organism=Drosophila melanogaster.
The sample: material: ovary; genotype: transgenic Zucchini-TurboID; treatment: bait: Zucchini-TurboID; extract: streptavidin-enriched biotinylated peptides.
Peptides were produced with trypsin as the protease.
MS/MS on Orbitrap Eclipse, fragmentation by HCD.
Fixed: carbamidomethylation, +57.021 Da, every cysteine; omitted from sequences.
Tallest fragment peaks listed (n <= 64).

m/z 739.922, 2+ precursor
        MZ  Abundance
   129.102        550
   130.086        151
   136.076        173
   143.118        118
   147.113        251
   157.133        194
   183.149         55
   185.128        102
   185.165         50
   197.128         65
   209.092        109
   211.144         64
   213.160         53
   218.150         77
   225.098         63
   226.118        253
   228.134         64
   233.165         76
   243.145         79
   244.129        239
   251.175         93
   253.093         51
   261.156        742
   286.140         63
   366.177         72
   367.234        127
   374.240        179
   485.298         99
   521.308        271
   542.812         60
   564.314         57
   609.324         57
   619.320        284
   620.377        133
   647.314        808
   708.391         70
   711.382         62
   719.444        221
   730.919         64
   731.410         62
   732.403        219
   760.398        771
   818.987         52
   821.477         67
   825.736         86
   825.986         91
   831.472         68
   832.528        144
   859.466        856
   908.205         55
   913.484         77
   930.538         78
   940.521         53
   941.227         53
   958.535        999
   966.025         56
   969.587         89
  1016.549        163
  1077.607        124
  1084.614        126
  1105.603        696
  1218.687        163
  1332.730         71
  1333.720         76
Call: [-17.0265]-QIGIDHIVVFINK
Posterior probability: 99%
Peak annotations:
mz,ion
147.11,y1
261.16,y2
374.24,y3
521.31,y4
620.38,y5
719.44,y6
832.53,y7
969.59,y8
485.30,y8++
1084.61,y9
542.81,y9++
647.31,b6
760.40,b7
859.47,b8
958.54,b9
1105.60,b10
1218.69,b11
1332.73,b12
129.10,y1-H2O
130.09,y1-NH3
243.15,y2-H2O
244.13,y2-NH3
940.52,b9-H2O
197.13,a2
619.32,a6
732.40,a7
831.47,a8
930.54,a9
1077.61,a10
730.92,prec-H2O++
731.41,prec-NH3++
185.17,int(IV-CO)
213.16,int(IV)
225.10,int(DH-CO)
228.13,int(IN)
253.09,int(DH)
286.14,int(GID)
366.18,int(IDH)